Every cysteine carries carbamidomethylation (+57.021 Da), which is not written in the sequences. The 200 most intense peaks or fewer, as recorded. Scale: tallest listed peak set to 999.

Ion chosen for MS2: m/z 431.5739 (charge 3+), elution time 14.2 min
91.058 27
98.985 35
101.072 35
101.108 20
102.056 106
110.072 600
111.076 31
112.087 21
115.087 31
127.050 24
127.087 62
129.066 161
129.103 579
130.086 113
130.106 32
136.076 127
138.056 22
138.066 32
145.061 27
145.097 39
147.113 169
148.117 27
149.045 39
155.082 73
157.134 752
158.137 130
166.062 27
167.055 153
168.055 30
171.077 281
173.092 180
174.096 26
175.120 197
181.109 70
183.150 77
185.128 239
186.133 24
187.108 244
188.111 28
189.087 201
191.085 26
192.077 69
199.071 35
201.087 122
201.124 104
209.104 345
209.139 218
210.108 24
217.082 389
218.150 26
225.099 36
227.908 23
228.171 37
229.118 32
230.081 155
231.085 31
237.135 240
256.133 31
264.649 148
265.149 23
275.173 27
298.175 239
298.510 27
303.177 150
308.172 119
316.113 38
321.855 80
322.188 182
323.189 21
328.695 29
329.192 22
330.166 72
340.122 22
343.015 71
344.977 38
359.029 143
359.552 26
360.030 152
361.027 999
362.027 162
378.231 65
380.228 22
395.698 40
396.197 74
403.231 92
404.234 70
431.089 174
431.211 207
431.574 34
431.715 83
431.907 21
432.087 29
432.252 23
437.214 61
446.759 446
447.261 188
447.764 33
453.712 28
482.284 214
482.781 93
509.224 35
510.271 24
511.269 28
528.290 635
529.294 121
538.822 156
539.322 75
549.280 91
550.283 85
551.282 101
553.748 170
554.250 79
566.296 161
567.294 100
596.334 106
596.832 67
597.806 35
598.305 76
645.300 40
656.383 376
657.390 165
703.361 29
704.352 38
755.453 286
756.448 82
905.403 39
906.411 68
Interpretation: TDLAHVKPQGAR (confidence 99%)
PTMs: none; Error: +0.1 ppm; Cleavages seen: 9 of 11; Protein: Vitamin B12-dependent ribonucleotide reductase (Pden_1384, A1B1U1); Taxon: Paracoccus denitrificans; Observed mass: 1291.700 Da; Order not shown by the fragments: P8-Q9, G10-A11
Explained peaks:
101.072: Imm-Q
101.108: Imm-K
110.072: Imm-H
111.076: Imm-H isotope
112.087: Imm-R-NH3
175.120: y1
189.087: a2
199.071: b2-H2O
217.082: b2
256.133: y5-NH3^2+
264.649: y5^2+
265.149: y5^2+ isotope
303.177: y3
308.172: int(AHV)
321.855: y9^3+
322.188: int(LAH)
323.189: int(LAH) isotope
328.695: y6^2+
330.166: b3
359.552: y10^3+
378.231: y7^2+
431.574: precursor^3+
431.907: precursor^3+ isotope
437.214: int(DLAH)
446.759: y8^2+
447.261: y8^2+ isotope
447.764: y8^2+ 2nd isotope
482.284: y9^2+
482.781: y9^2+ isotope
511.269: y5-NH3
528.290: y5
529.294: y5 isotope
538.822: y10^2+
539.322: y10^2+ isotope
551.282: b11-NH3^2+
596.334: y11^2+
596.832: y11^2+ isotope
656.383: y6
657.390: y6 isotope
755.453: y7

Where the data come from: The origin of the sample is Paracoccus denitrificans PD1222. Conditions of this sample: strain: PD1222; material: cells; time: mid-exponential phase; extract: SDS lysate, tryptic peptides (SP3). Peptides were generated by digestion with trypsin. MS used: Q Exactive.